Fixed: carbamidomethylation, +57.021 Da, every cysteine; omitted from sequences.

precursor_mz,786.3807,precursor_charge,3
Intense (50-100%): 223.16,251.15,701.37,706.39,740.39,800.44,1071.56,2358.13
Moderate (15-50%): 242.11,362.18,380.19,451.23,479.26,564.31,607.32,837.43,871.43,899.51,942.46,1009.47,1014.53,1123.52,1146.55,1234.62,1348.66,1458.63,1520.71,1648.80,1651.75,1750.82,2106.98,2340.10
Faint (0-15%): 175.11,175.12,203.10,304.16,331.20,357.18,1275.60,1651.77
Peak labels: 175.12 = y(1) | 223.16 = a(2) | 251.15 = b(2) | 304.16 = y(2) | 357.18 = int. EVQ | 362.18 = b(3)-H2O | 380.19 = b(3) | 451.23 = y(3) | 479.26 = b(4) | 564.31 = y(4) | 607.32 = b(5) | 701.37 = y(5) | 706.39 = b(6) | 800.44 = y(6) | 837.43 = b(7) | 899.51 = y(7) | 1009.47 = b(9) | 1014.53 = y(8) | 1071.56 = y(9) | 1123.52 = b(10) | 1234.62 = y(10) | 1348.66 = y(11) | 1458.63 = b(13) | 1520.71 = y(13) | 1651.75 = y(14) | 1750.82 = y(15) | 2106.98 = y(18)
Proposed peptide: HIEVQVMGDNYGDVVHLFER
Estimated probability: 0.99
Competing matches: none
Formula: C104H157N29O32S
Theoretical neutral mass: 2356.1270 Da
Error: -2.9 ppm
Backbone bonds with an ion: 17 of 19
Measured neutral mass: 2356.120 Da
Residues whose order the peaks leave open: H1-I2, G8-D9

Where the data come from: Origin (species): Nematostella vectensis. The proteins underwent trypsin digestion. MS used: Q Exactive. The software merged each recognised isotope cluster into one peak at charge 1.